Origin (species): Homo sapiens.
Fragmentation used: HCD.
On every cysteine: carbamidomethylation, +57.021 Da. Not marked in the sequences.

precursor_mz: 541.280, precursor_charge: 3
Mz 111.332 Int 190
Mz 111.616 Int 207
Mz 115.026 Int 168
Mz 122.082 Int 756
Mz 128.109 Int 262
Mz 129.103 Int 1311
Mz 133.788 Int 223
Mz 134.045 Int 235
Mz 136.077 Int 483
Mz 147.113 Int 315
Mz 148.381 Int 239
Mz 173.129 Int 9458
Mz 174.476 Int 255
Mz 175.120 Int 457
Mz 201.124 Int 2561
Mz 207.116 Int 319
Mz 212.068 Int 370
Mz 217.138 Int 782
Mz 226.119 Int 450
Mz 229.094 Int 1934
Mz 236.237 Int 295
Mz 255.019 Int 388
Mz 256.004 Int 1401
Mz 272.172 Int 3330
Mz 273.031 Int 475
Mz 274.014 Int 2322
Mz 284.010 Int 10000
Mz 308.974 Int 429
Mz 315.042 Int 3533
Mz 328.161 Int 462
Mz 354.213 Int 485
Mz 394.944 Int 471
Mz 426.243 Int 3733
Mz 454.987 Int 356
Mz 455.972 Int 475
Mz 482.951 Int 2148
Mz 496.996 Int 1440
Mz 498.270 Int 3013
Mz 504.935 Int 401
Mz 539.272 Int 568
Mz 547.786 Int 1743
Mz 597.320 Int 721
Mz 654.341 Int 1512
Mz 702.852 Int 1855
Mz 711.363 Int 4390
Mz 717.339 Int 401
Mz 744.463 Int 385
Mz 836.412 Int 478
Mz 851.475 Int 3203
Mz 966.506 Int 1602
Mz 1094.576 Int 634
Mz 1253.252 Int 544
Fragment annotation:
173.129,a2
711.363,y12(2+)
426.243,y7(2+)
272.172,y2
851.475,y7
498.270,y4
201.124,b2
229.094,internal NN
702.852,y12-NH3(2+)
547.786,y9(2+)
966.506,y8
654.341,y11(2+)
597.320,y10(2+)
539.272,y9-NH3(2+)
354.213,internal PQK
328.161,internal NNV
175.120,y1
226.119,internal PQ
Peptide call: SINNVQDPQKPEPR
Est. probability: 90%
Backbone bonds with an ion: 9 of 13
Species: Homo sapiens
Observed mass: 1620.818 Da
Stretches of unproven order: S1-I2, P8-K10, P11-E12